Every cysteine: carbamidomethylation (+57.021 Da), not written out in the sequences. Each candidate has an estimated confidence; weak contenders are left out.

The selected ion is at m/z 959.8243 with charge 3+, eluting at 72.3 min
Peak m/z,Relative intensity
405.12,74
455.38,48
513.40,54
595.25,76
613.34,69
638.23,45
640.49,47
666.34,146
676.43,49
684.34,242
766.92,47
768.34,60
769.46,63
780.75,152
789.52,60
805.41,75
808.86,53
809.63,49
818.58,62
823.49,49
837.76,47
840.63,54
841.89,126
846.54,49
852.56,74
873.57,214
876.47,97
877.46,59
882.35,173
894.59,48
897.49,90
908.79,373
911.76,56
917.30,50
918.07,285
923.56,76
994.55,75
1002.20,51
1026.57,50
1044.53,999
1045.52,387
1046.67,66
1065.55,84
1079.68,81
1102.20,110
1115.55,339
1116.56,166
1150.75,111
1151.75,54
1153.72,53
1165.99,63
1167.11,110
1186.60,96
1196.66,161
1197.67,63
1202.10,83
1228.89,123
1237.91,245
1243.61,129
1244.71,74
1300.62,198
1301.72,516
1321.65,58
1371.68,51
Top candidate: KLATVPTGGAASAAPAAAAGGAAPAAEEAAKEE
Assignment confidence: 0.99
Elemental formula: C122H201N35O45
Error: -0.2 ppm
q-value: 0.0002
Protein's organism: Schizosaccharomyces pombe
Residues whose order the peaks leave open: K1-V5, P6-G8, G9-A14, P15-A18, P24-A25, E28-A29, A30-E33
Ions assigned:
| m/z | ion |
|---|---|
| 1044.53 | y10+ |
| 1045.52 | y10+ 13C |
| 908.79 | b23-H2O++ |
| 1115.55 | y11+ |
| 1300.62 | y14+ |
| 882.35 | b22++ |
| 1116.56 | y11+ 13C |
| 1196.66 | b14+ |
| 780.75 | b19-H2O++ |
| 1243.61 | y13+ |
| 841.89 | y19++ |
| 876.47 | y8+ |
| 1186.60 | y12+ |
| 1202.10 | b29++ |
| 805.41 | y7+ |
| 1244.71 | y13+ 13C |
| 1197.67 | b14+ 13C |
| 768.34 | b8+ |
| 789.52 | b19++ |
| 877.46 | y8+ 13C |
| 513.40 | b5+ |
| 1371.68 | y15+ |
| 676.43 | y6+ |
| 846.54 | b21++ |

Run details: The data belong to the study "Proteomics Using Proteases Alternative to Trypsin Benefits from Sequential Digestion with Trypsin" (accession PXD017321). organism=Schizosaccharomyces pombe OY26. Conditions of this sample: strain: oy26; material: whole cell lysate; extract: in-gel digest with GluC. Proteolytic enzyme: Glu-C. Note that the data were acquired on LTQ Orbitrap Elite with CID fragmentation. Fragment m/z values are accurate only to about 0.5.